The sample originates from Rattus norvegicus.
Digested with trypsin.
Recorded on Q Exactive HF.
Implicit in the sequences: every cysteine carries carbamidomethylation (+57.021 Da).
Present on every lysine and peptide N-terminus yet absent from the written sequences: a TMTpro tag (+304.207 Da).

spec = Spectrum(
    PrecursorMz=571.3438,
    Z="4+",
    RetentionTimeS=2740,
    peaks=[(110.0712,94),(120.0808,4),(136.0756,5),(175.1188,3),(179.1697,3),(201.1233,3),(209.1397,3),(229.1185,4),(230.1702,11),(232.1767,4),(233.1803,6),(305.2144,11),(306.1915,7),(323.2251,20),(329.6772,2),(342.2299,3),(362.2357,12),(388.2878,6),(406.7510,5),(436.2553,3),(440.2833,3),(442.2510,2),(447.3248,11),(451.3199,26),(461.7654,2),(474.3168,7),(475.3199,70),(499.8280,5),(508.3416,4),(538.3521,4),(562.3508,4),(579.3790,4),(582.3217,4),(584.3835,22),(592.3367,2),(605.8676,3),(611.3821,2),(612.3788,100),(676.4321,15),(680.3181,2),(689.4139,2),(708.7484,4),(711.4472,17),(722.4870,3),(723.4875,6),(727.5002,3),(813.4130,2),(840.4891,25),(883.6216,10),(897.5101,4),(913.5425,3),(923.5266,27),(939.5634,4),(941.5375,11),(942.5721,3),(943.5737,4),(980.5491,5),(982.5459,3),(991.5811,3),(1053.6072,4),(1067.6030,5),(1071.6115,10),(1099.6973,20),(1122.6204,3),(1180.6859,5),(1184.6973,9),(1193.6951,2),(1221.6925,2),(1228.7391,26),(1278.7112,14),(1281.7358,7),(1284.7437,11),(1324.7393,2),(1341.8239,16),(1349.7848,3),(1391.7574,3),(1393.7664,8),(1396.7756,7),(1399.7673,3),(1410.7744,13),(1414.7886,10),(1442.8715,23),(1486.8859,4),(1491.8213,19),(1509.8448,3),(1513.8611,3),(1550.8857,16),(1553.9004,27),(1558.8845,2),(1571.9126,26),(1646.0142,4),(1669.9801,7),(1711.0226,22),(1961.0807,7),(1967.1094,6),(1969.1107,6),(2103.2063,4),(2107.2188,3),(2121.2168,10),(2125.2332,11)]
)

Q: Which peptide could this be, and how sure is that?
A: GIHVETLETDKK
Conf.: 99%
Lower-ranked matches: none close

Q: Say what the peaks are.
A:
y(1): 451.3199
y(2): 883.6216
y(3) 2+: 499.8280
y(4): 1099.6973
y(5): 1228.7391
y(6): 1341.8239
y(7): 1442.8715
y(8): 1571.9126
b(1): 362.2357
b(2): 475.3199
b(3): 612.3788
b(4): 711.4472
b(5): 840.4891
b(6): 941.5375
b(8) 2+: 592.3367
y(5)-H2O 2+: 605.8676
y(8)-H2O: 1553.9004
b(6)-H2O: 923.5266
a(2): 447.3248
a(3): 584.3835
a(6): 913.5425
int VE-CO: 201.1233
int VE: 229.1185
immonium H: 110.0712
intact tag: 305.2144